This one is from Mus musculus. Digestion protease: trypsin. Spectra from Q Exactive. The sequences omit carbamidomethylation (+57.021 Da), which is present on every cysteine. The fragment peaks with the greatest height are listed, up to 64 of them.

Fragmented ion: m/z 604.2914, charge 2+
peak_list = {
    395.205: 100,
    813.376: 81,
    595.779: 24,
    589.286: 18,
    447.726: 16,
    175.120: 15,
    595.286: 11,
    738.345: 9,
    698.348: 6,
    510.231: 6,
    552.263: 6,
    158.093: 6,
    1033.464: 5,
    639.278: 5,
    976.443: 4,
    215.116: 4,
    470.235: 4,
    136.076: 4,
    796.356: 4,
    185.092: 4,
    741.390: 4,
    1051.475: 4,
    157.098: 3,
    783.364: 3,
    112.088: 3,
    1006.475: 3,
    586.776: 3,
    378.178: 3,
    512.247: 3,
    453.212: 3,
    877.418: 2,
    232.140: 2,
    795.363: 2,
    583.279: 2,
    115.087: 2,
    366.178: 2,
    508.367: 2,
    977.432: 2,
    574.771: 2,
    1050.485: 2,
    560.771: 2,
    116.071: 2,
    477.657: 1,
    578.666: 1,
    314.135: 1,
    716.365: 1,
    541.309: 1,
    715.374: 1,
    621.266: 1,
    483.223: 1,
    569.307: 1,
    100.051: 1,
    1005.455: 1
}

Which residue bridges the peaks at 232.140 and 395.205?
Delta = 163.065; match: tyrosine (Y) (residue mass 163.063).

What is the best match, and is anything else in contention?
SPERVEDYGR 0.99

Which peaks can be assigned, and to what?
- 175.120: y1
- 232.140: y2
- 395.205: y3
- 510.231: y4
- 639.278: y5
- 738.345: y6
- 447.726: y7 2+
- 512.247: y8 2+
- 560.771: y9 2+
- 185.092: b2
- 314.135: b3
- 470.235: b4
- 569.307: b5
- 698.348: b6
- 813.376: b7
- 976.443: b8
- 1033.464: b9
- 158.093: y1-NH3
- 215.116: y2-NH3
- 378.178: y3-NH3
- 621.266: y5-H2O
- 877.418: y7-NH3
- 552.263: y9-NH3 2+
- 453.212: b4-NH3
- 795.363: b7-H2O
- 796.356: b7-NH3
- 157.098: a2
- 541.309: a5
- 595.286: parent-H2O 2+
- 595.779: parent-NH3 2+
- 112.088: Imm-R-NH3
- 136.076: Imm-Y

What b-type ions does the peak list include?
b2, b3, b4, b5, b6, b7, b8 and b9.

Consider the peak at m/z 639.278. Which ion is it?
The peak at m/z 639.278 is assigned to y5, which represents the last 5 residues (EDYGR), charge 1+.

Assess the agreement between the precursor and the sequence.
Calculated m/z: 604.2887; error: +4.4 ppm.

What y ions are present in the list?
y1, y2, y3, y4, y5, y6, y7, y8 and y9.